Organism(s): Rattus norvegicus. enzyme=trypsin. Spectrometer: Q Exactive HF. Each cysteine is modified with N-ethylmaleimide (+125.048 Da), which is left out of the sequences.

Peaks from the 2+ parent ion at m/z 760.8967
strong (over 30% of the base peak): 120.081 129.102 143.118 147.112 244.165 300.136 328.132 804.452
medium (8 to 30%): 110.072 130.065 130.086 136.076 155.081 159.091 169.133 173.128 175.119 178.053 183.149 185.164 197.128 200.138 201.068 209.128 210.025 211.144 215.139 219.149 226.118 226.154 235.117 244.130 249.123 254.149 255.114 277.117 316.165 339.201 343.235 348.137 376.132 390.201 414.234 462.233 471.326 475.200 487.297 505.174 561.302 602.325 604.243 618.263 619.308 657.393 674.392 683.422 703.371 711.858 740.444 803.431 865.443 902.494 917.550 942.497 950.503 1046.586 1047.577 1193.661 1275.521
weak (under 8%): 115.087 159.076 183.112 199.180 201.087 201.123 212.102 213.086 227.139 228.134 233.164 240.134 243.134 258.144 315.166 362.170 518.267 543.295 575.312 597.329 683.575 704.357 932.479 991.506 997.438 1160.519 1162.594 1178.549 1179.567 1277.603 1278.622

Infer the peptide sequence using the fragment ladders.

At charge 2+, a precursor m/z of 760.8967 gives a neutral mass of 1519.779 Da.

With water plus a proton (19.018) as the starting point, the y ladder from the C-terminus reads:
y1 147.112: +128.094 = K
y2 244.165: +97.053 = P
y3 343.235: +99.070 = V
y4 471.326: +128.091 = K
y 657.393: +186.067 = a gap that fits W, or A + D, or E + G (order open)
y 804.452: +147.059 = F
y 917.550: +113.098 = L/I
y 1046.586: +129.036 = E
y 1193.661: +147.075 = F
From the end of the y ladder to the whole peptide (MH+): 327.13 = a gap that fits C(+125.05) + V (order open)

We read the b series from the N-terminus, starting from a proton (1.007):
b2 328.132: +327.125 = a gap that fits C(+125.05) + V (order open)
b3 475.200: +147.068 = F
b4 604.243: +129.043 = E
b 1178.549: +574.306 = a gap that this step does not resolve
b 1277.603: +99.054 = V
Going from the last b ion to the whole peptide (MH+ minus water): 225.17 = a gap that this step does not resolve

Result: [327.125]FELF[186.067]KVPK, incomplete where a mass is shown. Any L could be I.

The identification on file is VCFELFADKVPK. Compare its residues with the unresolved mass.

Gap 327.125 -> VC[Nethylmaleimide] (327.125)
Gap 186.067 -> AD (186.064)
The whole peptide comes to 1519.774 Da, against 1519.779 measured.

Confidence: 0.99
Peak identities: [(147.112, "y1+"), (244.165, "y2+"), (343.235, "y3+"), (471.326, "y4+"), (657.393, "y6+"), (804.452, "y7+"), (917.550, "y8+"), (1046.586, "y9+"), (1193.661, "y10+"), (597.329, "y10++"), (328.132, "b2+"), (475.200, "b3+"), (604.243, "b4+"), (1178.549, "b9+"), (1277.603, "b10+"), (129.102, "y1-H2O+"), (130.086, "y1-NH3+"), (226.154, "y2-H2O+"), (227.139, "y2-NH3+"), (300.136, "a2+"), (315.166, "internal ADK"), (390.201, "internal FEL"), (414.234, "internal ADKV"), (462.233, "internal FADK"), (505.174, "internal CFE"), (120.081, "imm F")]